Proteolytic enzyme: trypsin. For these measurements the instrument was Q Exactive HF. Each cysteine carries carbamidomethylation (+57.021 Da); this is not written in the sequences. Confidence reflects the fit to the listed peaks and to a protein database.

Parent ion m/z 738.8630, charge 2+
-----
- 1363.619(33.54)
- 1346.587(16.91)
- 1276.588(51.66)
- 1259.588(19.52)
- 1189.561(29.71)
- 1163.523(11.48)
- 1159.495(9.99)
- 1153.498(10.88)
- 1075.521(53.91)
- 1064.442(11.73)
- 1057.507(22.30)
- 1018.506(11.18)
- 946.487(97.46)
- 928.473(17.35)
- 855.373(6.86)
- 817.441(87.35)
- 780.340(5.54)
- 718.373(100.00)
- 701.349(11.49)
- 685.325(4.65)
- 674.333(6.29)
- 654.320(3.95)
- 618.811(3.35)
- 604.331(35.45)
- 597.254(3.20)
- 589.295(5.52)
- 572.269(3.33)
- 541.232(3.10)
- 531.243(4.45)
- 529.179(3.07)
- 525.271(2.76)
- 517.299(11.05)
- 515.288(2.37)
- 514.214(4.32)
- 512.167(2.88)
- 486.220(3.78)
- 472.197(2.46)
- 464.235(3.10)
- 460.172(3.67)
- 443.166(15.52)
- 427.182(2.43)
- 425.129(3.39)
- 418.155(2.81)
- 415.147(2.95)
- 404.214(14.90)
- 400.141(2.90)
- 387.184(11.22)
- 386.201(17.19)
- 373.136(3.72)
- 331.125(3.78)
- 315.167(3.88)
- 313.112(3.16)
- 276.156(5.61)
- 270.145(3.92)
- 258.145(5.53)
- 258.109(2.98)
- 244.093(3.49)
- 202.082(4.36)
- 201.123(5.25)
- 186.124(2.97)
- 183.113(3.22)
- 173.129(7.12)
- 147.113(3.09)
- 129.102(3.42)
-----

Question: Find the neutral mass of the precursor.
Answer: The calculation (m/z − 1.00728) × 2 returns 1475.711 Da.

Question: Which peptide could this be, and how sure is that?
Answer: LSSNEEVNSLQEK
Estimated confidence: secure

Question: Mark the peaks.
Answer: 147.113 [y1] | 276.156 [y2] | 404.214 [y3] | 517.299 [y4] | 604.331 [y5] | 718.373 [y6] | 817.441 [y7] | 946.487 [y8] | 1075.521 [y9] | 1189.561 [y10] | 1276.588 [y11] | 1363.619 [y12] | 201.123 [b2] | 531.243 [b5] | 129.102 [y1-18] | 258.145 [y2-18] | 386.201 [y3-18] | 387.184 [y3-17] | 701.349 [y6-17] | 928.473 [y8-18] | 1057.507 [y9-18] | 1259.588 [y11-17] | 183.113 [b2-18] | 270.145 [b3-18] | 514.214 [b5-17] | 855.373 [b8-18] | 173.129 [a2] | 202.082 [internal SN] | 244.093 [internal NE] | 258.109 [internal QE] | 313.112 [internal SNE-18] | 315.167 [internal NSL] | 331.125 [internal SNE] | 373.136 [internal NEE] | 418.155 [internal SSNE]

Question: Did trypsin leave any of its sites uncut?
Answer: Missed sites: 0.

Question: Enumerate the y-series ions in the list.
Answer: y1, y2, y3, y4, y5, y6, y7, y8, y9, y10, y11 and y12.

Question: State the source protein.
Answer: Uncharacterized protein (PPAR00522_LOCUS753, A0A7S0UPD2, Polytomella parva), residues 10 to 22.